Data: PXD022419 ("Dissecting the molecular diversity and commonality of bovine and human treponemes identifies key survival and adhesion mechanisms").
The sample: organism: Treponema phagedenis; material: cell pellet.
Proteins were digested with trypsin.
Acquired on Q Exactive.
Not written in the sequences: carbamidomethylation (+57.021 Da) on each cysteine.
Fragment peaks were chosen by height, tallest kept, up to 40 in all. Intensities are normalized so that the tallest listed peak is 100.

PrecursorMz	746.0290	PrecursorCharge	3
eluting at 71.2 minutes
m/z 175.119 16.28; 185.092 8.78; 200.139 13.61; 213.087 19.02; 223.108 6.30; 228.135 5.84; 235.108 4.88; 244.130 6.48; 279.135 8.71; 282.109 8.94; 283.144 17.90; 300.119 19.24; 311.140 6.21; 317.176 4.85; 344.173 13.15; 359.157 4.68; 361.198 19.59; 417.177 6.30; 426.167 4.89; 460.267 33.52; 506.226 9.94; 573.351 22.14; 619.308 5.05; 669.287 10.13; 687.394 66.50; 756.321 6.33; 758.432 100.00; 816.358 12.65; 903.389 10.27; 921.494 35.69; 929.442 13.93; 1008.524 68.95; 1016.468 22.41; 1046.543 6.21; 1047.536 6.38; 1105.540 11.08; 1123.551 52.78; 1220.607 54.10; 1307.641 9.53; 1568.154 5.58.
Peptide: YFDKDFLSPDSYANIVWR [confident]
PTMs: none | Calculated mass: 2235.0637 Da | Share of listed intensity explained: 91% | Backbone bonds with an ion: 15 of 17 | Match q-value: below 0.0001 | Measured neutral mass: 2235.065 Da
Labelled peaks:
y1: 175.12
int(SP): 185.09
int(NI-CO): 200.14
int(PD): 213.09
int(NI): 228.14
int(YA): 235.11
int(DK): 244.13
int(SPD-H2O): 282.11
a2: 283.14
int(SPD): 300.12
b2: 311.14
y2-NH3: 344.17
int(DKD): 359.16
y2: 361.20
b3: 426.17
y3: 460.27
int(FDKD): 506.23
y4: 573.35
b5: 669.29
y5: 687.39
y6: 758.43
b6: 816.36
y7: 921.49
b7: 929.44
y8: 1008.52
b8: 1016.47
y9-H2O: 1105.54
y9: 1123.55
y10: 1220.61
y11: 1307.64